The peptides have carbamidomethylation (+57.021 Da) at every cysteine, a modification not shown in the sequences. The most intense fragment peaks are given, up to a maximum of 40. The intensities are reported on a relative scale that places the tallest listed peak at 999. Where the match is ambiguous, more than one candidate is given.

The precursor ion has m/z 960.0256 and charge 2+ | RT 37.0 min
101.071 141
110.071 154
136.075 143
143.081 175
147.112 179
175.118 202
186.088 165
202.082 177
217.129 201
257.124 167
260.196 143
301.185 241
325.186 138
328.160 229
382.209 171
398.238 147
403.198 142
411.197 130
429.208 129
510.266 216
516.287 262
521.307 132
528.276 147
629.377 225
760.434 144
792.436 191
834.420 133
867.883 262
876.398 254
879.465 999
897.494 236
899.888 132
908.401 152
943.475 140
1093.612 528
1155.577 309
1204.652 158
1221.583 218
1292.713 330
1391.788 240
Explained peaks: 147.112 y1 +K, 260.196 y2 +L, 760.434 y6, 897.494 y7 +H, 1093.612 y9 +PV, 1292.713 y11 +AQ, 1391.788 y12 +V, 143.081 b2 +AA, 328.160 b4 +GQ, 429.208 b5 +T, 528.276 b6 +V, 1204.652 y10-NH3, 411.197 b5-H2O, 510.266 b6-H2O, 257.124 AGQ internal, 325.186 QPV internal, 398.238 VVAQ internal, 101.071 imm(Q), 110.071 imm(H)
Putative peptide: AAGQTVVAQPVHMQQLLK
Reliability: firm
Competing matches: none in contention
Modified residues: none
Formula: C84H143N25O24S
Calculated monoisotopic mass: 1918.0459 Da
Error: -4.8 ppm
Explained intensity: 43%
Bond coverage: 10 of 17
Source protein: E1A-binding protein p400 (EP400, Q96L91)
Protein positions: 2951-2968
Protein's organism: Homo sapiens
Measured neutral mass: 1918.037 Da
Residues the ladder does not order: G3-Q4, A8-Q9, P10-V11, M13-L16

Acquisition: The origin of the sample is Homo sapiens. Sample conditions: run type: fraction series; strain: HCCLM3; material: cells; health: hepatocellular carcinoma; method: Q Exactive, data-dependent LC-MS/MS. Fragmentation technique: HCD.